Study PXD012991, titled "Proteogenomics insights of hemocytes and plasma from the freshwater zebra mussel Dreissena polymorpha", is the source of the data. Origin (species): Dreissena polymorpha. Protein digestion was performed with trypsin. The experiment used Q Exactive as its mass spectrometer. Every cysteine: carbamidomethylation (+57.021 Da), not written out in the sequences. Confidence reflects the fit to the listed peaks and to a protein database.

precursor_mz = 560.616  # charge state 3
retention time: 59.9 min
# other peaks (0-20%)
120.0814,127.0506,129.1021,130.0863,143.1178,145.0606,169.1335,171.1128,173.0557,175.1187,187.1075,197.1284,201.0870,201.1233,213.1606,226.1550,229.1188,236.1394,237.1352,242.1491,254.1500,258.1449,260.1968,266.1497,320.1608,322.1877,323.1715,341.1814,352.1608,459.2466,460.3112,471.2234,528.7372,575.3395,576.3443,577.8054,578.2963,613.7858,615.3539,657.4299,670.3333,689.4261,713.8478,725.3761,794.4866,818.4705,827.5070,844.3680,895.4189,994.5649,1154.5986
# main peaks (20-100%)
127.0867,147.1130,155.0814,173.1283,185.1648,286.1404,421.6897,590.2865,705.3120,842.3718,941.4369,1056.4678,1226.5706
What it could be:
1) GPVSIGIDVHDMHFR (99%)
Chemical formula: C74H114N22O21S
Theoretical neutral mass: 1678.8250 Da
Bonds covered: 12 of 14
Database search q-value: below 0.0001
Observed mass: 1678.826 Da
Residues the ladder does not order: G1-P2, G6-I7
Peak identities: immonium F = 120.0814; a2 = 127.0867; int(IG-28) = 143.1178; b2 = 155.0814; int(PV-28) = 169.1335; int(IG) = 171.1128; int(SI-28) = 173.1283; y1 = 175.1187; int(VS) = 187.1075; int(PV) = 197.1284; int(SI) = 201.1233; a3 = 226.1550; int(ID) = 229.1188; b3-18 = 236.1394; int(VH) = 237.1352; b3 = 254.1500; int(SIG) = 258.1449; int(GID) = 286.1404; y2 = 322.1877; b4-18 = 323.1715; b4 = 341.1814; int(DVH) = 352.1608; y6(2+) = 421.6897; y3 = 459.2466; y7(2+) = 471.2234; y8(2+) = 528.7372; y4 = 590.2865; y10(2+) = 613.7858; y11(2+) = 670.3333; y5 = 705.3120; y12(2+) = 713.8478; y6 = 842.3718; y7 = 941.4369; y8 = 1056.4678; y10 = 1226.5706